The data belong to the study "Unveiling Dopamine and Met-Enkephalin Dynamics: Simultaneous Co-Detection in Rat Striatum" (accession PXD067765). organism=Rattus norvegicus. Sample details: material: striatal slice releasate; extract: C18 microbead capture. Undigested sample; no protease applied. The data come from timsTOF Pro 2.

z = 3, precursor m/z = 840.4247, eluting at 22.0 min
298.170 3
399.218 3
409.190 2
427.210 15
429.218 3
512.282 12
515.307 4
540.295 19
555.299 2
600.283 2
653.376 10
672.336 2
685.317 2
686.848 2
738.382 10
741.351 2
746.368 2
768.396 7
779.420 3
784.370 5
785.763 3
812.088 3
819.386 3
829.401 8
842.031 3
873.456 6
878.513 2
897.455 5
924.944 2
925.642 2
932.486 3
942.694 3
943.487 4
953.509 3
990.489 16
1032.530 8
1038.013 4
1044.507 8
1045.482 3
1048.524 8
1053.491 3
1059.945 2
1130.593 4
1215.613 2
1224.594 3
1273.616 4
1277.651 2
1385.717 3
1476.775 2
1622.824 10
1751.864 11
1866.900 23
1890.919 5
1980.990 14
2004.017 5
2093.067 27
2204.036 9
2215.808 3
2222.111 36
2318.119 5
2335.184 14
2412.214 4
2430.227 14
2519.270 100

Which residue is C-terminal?
It is alanine (A).

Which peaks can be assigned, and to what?
515.307 → y5
873.456 → y8 +KDD
1130.593 → y11 +VSA
1277.651 → y12 +F
738.382 → y14^2+ +PT
1622.824 → y15 +F
1751.864 → y16 +E
1866.900 → y17 +D
990.489 → y18^2+ +I
2093.067 → y19 +I
2222.111 → y20 +E
2335.184 → y21 +I
298.170 → b3 +SPI
427.210 → b4 +E
540.295 → b5 +I
653.376 → b6 +I
768.396 → b7 +D
897.455 → b8 +E
1044.507 → b9 +F
2430.227 → b22
1215.613 → b22^2+
924.944 → y17-H2O^2+
2204.036 → y20-H2O
2318.119 → y21-NH3
409.190 → b4-H2O
1224.594 → b11-H2O
1038.013 → b19-NH3^2+
2412.214 → b22-H2O
399.218 → a4
2519.270 → p

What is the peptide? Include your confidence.
SPIEIIDEFPTFVSAKDDSPKLA
Confidence: near certain

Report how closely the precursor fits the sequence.
Taking 840.4354 as the calculated m/z, the error equals -12.7 ppm.

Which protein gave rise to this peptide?
Reticulon-4 (Rtn4, Q9JK11), residues 837 to 859.